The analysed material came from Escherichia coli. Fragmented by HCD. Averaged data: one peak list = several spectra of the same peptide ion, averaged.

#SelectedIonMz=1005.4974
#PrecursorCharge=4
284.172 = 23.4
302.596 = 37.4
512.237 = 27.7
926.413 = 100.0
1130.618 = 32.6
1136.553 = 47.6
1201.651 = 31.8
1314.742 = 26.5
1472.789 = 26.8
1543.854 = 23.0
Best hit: HSGQSWSGVPIIAAN[+0.9840]MDTVGTFSMASALASFDILTAVHK
Conf.: 60%
Alternatives: none of these (40%)
Fragment matches: 284.172 y2; 512.237 b10++; 926.413 b9; 1130.618 y10; 1136.553 b11; 1201.651 y11; 1314.742 y12; 1472.789 y14; 1543.854 y15